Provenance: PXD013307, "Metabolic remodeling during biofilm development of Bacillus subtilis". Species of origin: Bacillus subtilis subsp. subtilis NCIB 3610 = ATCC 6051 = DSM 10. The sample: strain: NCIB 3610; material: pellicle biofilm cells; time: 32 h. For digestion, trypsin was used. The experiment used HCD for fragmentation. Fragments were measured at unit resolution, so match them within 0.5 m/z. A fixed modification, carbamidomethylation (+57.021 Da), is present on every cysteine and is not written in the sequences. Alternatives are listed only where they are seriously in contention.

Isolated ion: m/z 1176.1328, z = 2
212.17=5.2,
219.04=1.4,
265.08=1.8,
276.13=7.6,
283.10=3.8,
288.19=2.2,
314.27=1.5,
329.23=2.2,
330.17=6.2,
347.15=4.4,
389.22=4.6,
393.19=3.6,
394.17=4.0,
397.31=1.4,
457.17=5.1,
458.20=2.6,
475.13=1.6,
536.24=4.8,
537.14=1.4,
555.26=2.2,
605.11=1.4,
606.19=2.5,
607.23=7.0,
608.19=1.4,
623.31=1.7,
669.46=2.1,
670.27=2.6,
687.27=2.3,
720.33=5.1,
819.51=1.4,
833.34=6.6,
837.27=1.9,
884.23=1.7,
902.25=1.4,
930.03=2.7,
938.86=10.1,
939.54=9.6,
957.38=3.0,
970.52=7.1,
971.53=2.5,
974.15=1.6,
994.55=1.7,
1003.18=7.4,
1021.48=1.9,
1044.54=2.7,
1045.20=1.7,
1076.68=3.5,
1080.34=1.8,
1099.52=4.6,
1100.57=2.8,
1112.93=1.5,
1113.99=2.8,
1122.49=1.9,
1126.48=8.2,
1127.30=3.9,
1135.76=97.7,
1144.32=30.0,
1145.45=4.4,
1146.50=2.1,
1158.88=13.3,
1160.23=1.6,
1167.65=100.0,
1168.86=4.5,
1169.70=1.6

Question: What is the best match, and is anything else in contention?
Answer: QAM[+15.9949]KPDTIHTLEHLLAFTIR
How sure: 99%
Next best: -

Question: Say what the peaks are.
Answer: 938.86 [y16(2+)], 970.52 [y8], 607.23 [y5], 833.34 [y7], 330.17 [b3-NH3], 720.33 [y6], 457.17 [b4-H2O], 536.24 [y4], 389.22 [y3], 1099.52 [y9], 347.15 [b3], 1076.68 [y18(2+)], 1100.57 [y9 isotope], 670.27 [b6-NH3], 971.53 [y8 isotope], 687.27 [b6], 555.26 [b5-NH3], 288.19 [y2], 608.19 [y5 isotope], 537.14 [y4 isotope]